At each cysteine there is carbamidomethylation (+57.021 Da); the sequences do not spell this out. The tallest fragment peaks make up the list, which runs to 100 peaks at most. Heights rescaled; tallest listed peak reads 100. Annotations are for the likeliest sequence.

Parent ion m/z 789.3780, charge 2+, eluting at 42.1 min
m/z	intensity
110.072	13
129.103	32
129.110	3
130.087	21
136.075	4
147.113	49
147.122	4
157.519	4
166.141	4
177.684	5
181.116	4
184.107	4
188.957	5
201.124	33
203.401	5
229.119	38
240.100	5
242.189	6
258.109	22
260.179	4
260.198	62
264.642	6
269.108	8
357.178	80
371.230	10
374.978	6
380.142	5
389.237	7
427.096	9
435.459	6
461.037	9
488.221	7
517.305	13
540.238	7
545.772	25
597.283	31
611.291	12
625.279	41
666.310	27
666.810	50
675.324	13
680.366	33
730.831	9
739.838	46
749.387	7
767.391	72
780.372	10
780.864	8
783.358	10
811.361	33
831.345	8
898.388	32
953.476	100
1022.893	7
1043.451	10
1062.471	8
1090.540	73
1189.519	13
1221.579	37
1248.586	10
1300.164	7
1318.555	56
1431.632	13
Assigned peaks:
110.072 → immonium H
129.103 → y1-H2O
130.087 → y1-NH3
136.075 → immonium Y
147.113 → y1
201.124 → a2
229.119 → b2
240.100 → int. EQ-H2O
242.189 → y2-H2O
258.109 → int. EQ
260.198 → y2
269.108 → int. MH
357.178 → b3
371.230 → y3-H2O
389.237 → y3
488.221 → b4
517.305 → y4
545.772 → y8++
597.283 → a5
611.291 → y9++
625.279 → b5
666.310 → y10-H2O++
666.810 → y10-NH3++
675.324 → y10++
680.366 → y5
730.831 → y11-H2O++
739.838 → y11++
749.387 → y6-H2O
767.391 → y6
780.372 → parent-H2O++
780.864 → parent-NH3++
811.361 → b6
898.388 → b7
953.476 → y7
1043.451 → b8-H2O
1090.540 → y8
1189.519 → b9
1221.579 → y9
1318.555 → b10
1431.632 → b11
Top candidate: VEQMHWSYQELK - firm
Molecular formula: C71H104N18O21S
Calculated monoisotopic mass: 1576.7344 Da
Precursor mass error: +4.5 ppm
Share of listed intensity explained: 89%
Bond coverage: 11 of 11
Source protein: Centrosomal protein of 72 kDa (CEP72, Q9P209)
Location: 617-628
Taxon: Homo sapiens
Precursor neutral mass: 1576.741 Da
Order not shown by the fragments: none

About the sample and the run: The sample material stems from Homo sapiens. Fragmentation mode: HCD.